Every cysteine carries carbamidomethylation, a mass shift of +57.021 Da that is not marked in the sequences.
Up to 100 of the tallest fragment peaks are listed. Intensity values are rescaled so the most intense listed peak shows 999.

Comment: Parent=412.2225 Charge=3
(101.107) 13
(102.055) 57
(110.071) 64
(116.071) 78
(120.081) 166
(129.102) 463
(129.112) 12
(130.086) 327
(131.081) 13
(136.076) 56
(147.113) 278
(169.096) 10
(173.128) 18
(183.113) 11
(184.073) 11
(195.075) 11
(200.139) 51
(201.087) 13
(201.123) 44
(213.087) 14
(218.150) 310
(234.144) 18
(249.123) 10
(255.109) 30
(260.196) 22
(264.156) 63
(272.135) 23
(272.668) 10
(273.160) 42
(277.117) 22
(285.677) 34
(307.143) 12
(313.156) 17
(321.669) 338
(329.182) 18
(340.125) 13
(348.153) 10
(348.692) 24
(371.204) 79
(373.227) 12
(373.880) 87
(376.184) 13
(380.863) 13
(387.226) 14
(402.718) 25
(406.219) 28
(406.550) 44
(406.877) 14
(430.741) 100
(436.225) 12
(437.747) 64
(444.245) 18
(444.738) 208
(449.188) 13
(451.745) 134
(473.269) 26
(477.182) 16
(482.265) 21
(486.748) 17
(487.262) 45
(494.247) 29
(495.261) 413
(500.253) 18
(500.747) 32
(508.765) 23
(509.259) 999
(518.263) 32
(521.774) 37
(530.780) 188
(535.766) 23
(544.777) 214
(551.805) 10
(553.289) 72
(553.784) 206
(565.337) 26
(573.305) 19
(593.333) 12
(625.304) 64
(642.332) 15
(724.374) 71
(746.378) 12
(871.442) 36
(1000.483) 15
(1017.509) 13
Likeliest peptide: DRVRDVFEAK
How sure: 0.99
Lower-ranked matches: none found
Monoisotopic mass: 1233.6466 Da
Precursor error: -0.7 ppm
Matched intensity: 67%
Bond coverage: 8 of 9
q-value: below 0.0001
From protein: Inosine-5'-monophosphate dehydrogenase 2 (IMPDH2, P12268)
Position in protein: 125-134
Species: Homo sapiens
Precursor neutral mass: 1233.646 Da
Peak labels: imm K (101.107) | imm E (102.055) | imm F (120.081) | y1-H2O+ (129.102) | imm R (129.112) | y1-NH3+ (130.086) | y1+ (147.113) | y2-H2O+ (200.139) | internal-EA (201.087) | y2-NH3+ (201.123) | y2+ (218.150) | internal-FE-CO (249.123) | b2-NH3+ (255.109) | b4++ (264.156) | b2+ (272.135) | internal-FE (277.117) | b5-NH3++ (313.156) | b5++ (321.669) | y3-H2O+ (329.182) | internal-FEA (348.153) | b3+ (371.204) | y9+++ (373.880) | internal-VFE (376.184) | prec-H2O+++ (406.219) | prec-NH3+++ (406.550) | b7-NH3++ (436.225) | b7++ (444.738) | y8++ (482.265) | b8-H2O++ (500.253) | b8-NH3++ (500.747) | b8++ (509.259) | b9++ (544.777) | y9-NH3++ (551.805) | y5+ (593.333) | b5-NH3+ (625.304) | b5+ (642.332) | b6-NH3+ (724.374) | b7-NH3+ (871.442) | b8-NH3+ (1000.483) | b8+ (1017.509)

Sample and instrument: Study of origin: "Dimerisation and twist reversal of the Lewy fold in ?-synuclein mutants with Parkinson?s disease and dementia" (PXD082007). The sample is from Homo sapiens. Experimental condition: material: brain; extract: sarkosyl-insoluble fraction; clinical group: Parkinson's disease; method: label-free LC-MS/MS, Q Exactive Plus. The protease here was trypsin. Fragmentation type: HCD.